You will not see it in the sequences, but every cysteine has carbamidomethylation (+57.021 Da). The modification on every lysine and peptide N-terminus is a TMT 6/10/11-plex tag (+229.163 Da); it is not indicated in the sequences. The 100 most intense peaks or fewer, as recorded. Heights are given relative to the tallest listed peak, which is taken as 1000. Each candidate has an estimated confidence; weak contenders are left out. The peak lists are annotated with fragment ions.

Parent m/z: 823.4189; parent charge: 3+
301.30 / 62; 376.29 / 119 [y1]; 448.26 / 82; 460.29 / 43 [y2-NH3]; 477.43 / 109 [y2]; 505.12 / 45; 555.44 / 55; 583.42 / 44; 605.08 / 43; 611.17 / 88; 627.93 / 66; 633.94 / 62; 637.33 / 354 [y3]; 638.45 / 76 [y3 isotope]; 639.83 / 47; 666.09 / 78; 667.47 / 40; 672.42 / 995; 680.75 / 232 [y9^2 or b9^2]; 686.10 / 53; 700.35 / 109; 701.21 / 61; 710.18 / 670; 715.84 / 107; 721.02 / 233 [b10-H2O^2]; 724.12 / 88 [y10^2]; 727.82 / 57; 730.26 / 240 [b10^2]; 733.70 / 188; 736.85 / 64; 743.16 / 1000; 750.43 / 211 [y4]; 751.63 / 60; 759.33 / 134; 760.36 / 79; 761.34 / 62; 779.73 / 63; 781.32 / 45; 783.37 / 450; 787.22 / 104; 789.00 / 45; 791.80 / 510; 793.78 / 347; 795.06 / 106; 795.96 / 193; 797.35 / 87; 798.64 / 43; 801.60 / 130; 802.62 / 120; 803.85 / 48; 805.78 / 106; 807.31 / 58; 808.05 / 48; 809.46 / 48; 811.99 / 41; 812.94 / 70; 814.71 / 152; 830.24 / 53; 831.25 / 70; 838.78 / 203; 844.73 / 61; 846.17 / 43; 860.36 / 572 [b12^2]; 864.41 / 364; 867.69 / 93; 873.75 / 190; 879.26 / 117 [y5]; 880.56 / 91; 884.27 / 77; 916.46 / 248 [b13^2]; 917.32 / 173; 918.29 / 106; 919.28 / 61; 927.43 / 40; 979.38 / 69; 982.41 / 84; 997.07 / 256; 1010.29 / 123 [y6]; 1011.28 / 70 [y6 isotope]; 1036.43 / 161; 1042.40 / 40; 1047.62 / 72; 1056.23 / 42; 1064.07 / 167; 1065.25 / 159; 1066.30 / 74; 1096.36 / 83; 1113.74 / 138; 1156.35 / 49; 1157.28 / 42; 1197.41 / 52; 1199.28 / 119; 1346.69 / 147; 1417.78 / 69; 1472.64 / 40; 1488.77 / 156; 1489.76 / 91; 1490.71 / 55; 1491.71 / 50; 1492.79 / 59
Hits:
1) IRDTFCSYSVMELCTK [near certain, 99%]
Elemental formula: C101[13C]8H176N24[15N]2O32S3
Monoisotopic mass: 2467.2315 Da
Precursor mass error: +1.4 ppm
Protein: Disco-interacting protein 2 homolog B (DIP2B, Q9P265)
Neutral mass: 2467.235 Da
Order not fixed by the main ion series: I1-C6, S7-V10

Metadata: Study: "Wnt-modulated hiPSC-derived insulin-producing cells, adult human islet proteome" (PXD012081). Organism(s): Homo sapiens. Enzyme: trypsin. Measured on Orbitrap Fusion (CID). Fragment m/z values are accurate only to about 0.5.